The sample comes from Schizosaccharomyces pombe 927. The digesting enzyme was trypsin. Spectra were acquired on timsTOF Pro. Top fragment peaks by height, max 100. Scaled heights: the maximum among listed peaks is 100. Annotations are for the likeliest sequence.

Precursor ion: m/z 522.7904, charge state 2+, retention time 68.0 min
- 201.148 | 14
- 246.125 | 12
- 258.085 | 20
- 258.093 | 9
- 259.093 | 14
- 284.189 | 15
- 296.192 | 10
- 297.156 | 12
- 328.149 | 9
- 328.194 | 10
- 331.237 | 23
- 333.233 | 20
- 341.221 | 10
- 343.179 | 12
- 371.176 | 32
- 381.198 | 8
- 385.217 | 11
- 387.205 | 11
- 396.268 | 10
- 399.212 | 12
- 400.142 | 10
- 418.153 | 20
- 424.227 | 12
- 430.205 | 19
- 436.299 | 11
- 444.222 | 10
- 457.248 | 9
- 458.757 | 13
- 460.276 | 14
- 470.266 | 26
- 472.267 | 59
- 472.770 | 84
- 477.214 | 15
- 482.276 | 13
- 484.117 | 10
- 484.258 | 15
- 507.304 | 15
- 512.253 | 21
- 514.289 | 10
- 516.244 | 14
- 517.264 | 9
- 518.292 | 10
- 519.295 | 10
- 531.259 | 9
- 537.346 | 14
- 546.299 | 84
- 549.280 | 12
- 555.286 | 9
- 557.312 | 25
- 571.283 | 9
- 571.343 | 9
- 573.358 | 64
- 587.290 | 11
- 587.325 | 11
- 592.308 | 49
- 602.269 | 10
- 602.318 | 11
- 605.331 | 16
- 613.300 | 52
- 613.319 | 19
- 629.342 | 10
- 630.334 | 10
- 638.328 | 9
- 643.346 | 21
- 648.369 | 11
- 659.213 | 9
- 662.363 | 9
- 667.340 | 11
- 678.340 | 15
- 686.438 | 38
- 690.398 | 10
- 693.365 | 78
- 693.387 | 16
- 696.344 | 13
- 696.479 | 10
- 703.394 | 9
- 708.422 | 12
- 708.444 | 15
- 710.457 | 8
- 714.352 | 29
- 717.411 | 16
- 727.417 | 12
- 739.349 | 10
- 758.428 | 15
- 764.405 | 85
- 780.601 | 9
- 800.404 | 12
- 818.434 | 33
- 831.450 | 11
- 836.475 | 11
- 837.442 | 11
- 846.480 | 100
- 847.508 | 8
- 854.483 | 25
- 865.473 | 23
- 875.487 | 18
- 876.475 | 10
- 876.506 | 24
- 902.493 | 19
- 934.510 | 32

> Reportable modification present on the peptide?
Yes, as follows: carbamidomethylation on C3.

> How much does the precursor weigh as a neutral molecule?
(m/z − 1.00728) × 2 = 1043.566 Da.

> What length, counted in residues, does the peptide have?
Its length is 9 residues.

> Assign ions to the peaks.
y3+ 331.237, y4+ 460.276, y5+ 573.358, y6+ 686.438, y7+ 846.480, y8++ 472.267, b6+ 714.352, b6-H2O+ 696.344

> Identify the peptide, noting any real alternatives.
TPC[+57.0215]LLELAK
Posterior probability: 0.99
Competing matches: nothing close

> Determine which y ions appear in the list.
y3, y4, y5, y6, y7 and y8.

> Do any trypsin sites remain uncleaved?
None were missed.

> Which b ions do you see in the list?
b6.

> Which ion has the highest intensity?
That's y7+ at m/z 846.480, in other words the last 7 residues (CLLELAK), charge 1+.